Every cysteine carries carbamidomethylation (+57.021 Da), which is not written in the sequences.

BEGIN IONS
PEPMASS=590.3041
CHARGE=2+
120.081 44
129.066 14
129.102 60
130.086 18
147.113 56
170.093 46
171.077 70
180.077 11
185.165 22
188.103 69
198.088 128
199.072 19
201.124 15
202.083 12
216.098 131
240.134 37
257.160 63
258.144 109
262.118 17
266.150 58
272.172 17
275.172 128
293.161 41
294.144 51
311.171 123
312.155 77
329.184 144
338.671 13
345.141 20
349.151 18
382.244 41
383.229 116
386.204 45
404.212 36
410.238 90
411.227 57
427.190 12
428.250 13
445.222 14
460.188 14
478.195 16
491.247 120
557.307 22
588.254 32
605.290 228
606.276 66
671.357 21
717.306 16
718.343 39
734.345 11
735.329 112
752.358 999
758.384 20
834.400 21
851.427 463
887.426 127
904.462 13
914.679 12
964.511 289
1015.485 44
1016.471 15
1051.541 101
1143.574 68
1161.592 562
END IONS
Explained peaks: F immonium 120.081; y1-H2O 129.102; y1-NH3 130.086; y1 147.113; a2 188.103; b2-H2O 198.088; b2-NH3 199.072; int(SL) 201.124; int(NS) 202.083; b2 216.098; y2-H2O 257.160; y2-NH3 258.144; int(FN) 262.118; y2 275.172; y5-H2O^2 294.144; b3-H2O 311.171; b3-NH3 312.155; b3 329.184; int(SEQ) 345.141; int(FNS) 349.151; y3-H2O 386.204; y3 404.212; b4-H2O 410.238; b4-NH3 411.227; b4 428.250; int(FNSE) 478.195; y4 491.247; b5-H2O 557.307; y5 605.290; b6-H2O 671.357; y6-H2O 734.345; y6-NH3 735.329; y6 752.358; b7-H2O 758.384; y7-NH3 834.400; y7 851.427; b8-H2O 887.426; y8 964.511; b9-H2O 1015.485; b9-NH3 1016.471; y9 1051.541
Sequences that fit:
#1 QSLVFNSEQK - 99%
Elemental formula: C51H82N14O18
Precursor error: +0.4 ppm
Cleavages seen: 9 of 9
Residues the ladder does not order: none

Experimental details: The study covers Spodoptera frugiperda and Trichoplusia ni. The sample: strain: High Five; material: cells; extract: tryptic peptides, high pH reversed-phase prefractionated; method: MaxQuant Andromeda peak list, HCD FTMS. Digestion enzyme: trypsin. Fragments with a clear isotope pattern were recalculated as singly charged ions.